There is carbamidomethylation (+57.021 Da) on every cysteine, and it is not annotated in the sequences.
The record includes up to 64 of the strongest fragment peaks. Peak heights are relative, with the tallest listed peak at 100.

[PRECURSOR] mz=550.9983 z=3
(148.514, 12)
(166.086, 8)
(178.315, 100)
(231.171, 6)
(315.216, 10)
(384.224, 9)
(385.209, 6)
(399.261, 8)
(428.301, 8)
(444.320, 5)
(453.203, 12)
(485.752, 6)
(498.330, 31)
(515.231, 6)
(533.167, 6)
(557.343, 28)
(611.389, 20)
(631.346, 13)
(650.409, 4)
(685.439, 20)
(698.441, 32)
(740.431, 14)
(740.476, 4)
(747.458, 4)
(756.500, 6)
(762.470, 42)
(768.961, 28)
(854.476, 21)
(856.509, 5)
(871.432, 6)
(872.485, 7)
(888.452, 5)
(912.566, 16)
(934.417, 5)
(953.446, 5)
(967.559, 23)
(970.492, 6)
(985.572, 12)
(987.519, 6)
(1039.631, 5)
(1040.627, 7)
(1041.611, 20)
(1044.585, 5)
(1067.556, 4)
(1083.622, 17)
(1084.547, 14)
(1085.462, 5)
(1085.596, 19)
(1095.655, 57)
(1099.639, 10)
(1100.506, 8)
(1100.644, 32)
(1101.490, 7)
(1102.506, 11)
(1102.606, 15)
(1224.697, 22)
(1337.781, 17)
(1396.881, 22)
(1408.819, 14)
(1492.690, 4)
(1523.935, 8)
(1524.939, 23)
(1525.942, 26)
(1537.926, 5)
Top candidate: [Gln->pyro-Glu]-QQLIKENLKEIAKL (confidence 0.99)
Elemental formula: C75H131N19O22 | Calculated mass: 1649.9716 Da | Bonds covered: 11 of 13 | Source protein: Methylmalonate-semialdehyde/malonate-semialdehyde dehydrogenase [acylating], mitochondrial (ALDH6A1, Q02252) | Position in protein: 109-122 | Neutral mass: 1649.973 Da | Stretches of unproven order: L3-K5
Ions assigned: 444.320 = y4 | 315.216 = z3 | 428.301 = z4 | 557.343 = z5 | 685.439 = z6 | 912.566 = z8 | 1041.611 = z9 | 698.441 = z12 2+ | 1523.935 = z13 | 762.470 = z13 2+ | 611.389 = c5 | 740.431 = c6 | 854.476 = c7 | 967.559 = c8 | 1095.655 = c9 | 1224.697 = c10 | 1337.781 = c11 | 1408.819 = c12 | 768.961 = c13 2+ | 399.261 = y7-NH3 2+ | 1396.881 = z12+H | 1524.939 = z13+H | 1525.942 = z13+H isotope

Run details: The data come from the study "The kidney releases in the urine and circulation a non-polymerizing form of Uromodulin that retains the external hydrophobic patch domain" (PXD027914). Source organism: Homo sapiens. Recorded for this sample: method: Orbitrap Fusion Lumos, chymotrypsin digest, EThcD. Protein digestion was performed with chymotrypsin. Fragmentation by EThcD.